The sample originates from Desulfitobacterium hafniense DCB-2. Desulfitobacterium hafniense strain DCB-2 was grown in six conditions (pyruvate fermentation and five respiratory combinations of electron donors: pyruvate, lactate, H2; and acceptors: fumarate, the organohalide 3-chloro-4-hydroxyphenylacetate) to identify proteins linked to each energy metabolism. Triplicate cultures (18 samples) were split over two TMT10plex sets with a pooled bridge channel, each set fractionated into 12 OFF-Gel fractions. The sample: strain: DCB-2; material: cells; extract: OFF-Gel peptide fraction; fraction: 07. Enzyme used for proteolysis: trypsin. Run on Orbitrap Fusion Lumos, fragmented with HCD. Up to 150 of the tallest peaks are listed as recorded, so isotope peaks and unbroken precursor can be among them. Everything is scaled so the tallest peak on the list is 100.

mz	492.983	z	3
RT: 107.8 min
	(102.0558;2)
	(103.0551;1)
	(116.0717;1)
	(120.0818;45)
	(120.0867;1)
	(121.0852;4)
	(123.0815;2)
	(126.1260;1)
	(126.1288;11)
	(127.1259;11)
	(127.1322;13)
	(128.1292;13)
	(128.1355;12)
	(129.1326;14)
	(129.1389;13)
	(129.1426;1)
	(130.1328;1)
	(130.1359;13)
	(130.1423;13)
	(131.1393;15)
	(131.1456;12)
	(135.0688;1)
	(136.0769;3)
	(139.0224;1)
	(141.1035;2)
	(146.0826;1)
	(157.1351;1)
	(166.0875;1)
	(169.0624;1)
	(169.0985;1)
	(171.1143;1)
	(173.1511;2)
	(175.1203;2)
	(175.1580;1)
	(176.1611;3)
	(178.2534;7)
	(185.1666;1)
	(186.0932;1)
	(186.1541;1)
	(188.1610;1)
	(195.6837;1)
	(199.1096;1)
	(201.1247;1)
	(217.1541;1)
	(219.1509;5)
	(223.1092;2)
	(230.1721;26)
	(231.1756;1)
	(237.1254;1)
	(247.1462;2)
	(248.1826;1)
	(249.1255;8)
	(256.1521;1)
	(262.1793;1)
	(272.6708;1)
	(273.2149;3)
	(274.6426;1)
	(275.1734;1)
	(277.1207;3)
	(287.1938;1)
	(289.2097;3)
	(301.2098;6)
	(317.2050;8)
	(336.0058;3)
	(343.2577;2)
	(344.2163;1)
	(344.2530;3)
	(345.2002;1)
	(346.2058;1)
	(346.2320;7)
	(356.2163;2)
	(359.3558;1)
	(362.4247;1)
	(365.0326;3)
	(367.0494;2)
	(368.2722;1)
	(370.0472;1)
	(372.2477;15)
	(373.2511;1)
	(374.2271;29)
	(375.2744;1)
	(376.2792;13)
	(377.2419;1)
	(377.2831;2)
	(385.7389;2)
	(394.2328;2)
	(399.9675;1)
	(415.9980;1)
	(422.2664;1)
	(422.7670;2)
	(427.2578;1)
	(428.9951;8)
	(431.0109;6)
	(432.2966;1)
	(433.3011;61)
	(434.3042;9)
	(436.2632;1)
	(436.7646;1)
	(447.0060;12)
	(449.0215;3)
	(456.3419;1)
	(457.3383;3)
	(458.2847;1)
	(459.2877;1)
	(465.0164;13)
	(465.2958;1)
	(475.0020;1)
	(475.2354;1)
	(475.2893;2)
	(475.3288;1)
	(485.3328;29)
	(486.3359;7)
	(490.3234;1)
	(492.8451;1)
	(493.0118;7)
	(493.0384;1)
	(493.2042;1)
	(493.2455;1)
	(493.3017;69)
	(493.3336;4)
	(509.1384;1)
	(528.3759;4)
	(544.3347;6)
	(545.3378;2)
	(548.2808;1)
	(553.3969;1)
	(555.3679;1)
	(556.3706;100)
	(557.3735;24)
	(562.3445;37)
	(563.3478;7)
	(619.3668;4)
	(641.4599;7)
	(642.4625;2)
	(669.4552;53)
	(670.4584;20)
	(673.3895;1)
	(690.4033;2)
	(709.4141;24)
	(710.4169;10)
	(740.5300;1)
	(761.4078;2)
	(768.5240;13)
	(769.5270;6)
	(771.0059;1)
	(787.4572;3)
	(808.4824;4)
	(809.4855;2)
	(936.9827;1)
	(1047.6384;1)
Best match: [TMT6plex]-AALAIVFEGK[TMT6plex] - 99%
Mods: a TMT 6/10/11-plex tag on the N-terminus and a TMT 6/10/11-plex tag on K10
Chemical formula: C64[13C]8H119N13[15N]2O17
Theoretical neutral mass: 1475.9117 Da
Intensity explained: 72%
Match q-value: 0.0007
From protein: Uncharacterized protein (Dhaf_2093, B8FRZ1)
Protein's organism: Desulfitobacterium hafniense
Matched peaks: 102.0558 immonium E | 120.0818 immonium F | 121.0852 immonium F M+1 | 126.1260 tag reporter | 126.1288 tag reporter | 127.1259 tag reporter | 127.1322 tag reporter | 128.1292 tag reporter | 128.1355 tag reporter | 129.1326 tag reporter | 129.1389 tag reporter | 129.1426 tag reporter | 130.1328 tag reporter | 130.1359 tag reporter | 130.1423 tag reporter | 131.1393 tag reporter | 131.1456 tag reporter | 217.1541 y2^2 | 219.1509 internal VF-28 | 230.1721 cleaved tag | 231.1756 cleaved tag M+1 | 247.1462 internal VF | 249.1255 internal FE-28 | 272.6708 y3-18^2 | 273.2149 a1 | 277.1207 internal FE | 301.2098 b1 | 344.2530 a2 | 372.2477 b2 | 373.2511 b2 M+1 | 376.2792 y1 | 377.2831 y1 M+1 | 433.3011 y2 | 434.3042 y2 M+1 | 457.3383 a3 | 485.3328 b3 | 486.3359 b3 M+1 | 528.3759 a4 | 544.3347 y3-18 | 545.3378 y3-18 M+1 | 556.3706 b4 | 557.3735 b4 M+1 | 562.3445 y3 | 563.3478 y3 M+1 | 641.4599 a5 | 642.4625 a5 M+1 | 669.4552 b5 | 670.4584 b5 M+1 | 709.4141 y4 | 710.4169 y4 M+1 | 740.5300 a6 | 768.5240 b6 | 769.5270 b6 M+1 | 808.4824 y5 | 809.4855 y5 M+1